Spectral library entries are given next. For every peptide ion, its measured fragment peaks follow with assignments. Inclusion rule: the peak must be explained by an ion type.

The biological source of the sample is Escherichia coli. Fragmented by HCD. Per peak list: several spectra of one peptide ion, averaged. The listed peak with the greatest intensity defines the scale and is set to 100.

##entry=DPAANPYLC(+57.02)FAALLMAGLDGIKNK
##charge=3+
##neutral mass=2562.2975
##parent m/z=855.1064
mz Height annotation
120.081 100.0 immonium F
129.102 64.0 y1-H2O
133.043 16.6 immonium C(cam)
136.075 65.0 immonium Y
141.102 15.1 internal-PA-CO
169.097 23.2 internal-PA
185.092 29.5 a2
185.127 24.0 internal-AL
212.102 13.6 internal-NP
213.086 46.4 b2
233.128 33.3 internal-PY-CO
240.133 14.8 internal-PAA
261.122 33.1 internal-PY
261.155 21.9 y2
266.112 27.5 b3-H2O
284.123 73.2 b3
343.160 13.2 internal-GLDG
355.160 26.4 b4
374.206 14.7 internal-PYL
379.142 15.9 internal-C(+57.02)FA
389.249 24.5 y3
469.203 19.1 b5
559.355 28.8 y5
674.380 12.8 y6
842.399 13.1 b8
844.488 17.1 y8
915.524 20.4 y9
1002.431 15.0 b9
1046.563 20.5 y10
Probability: 99%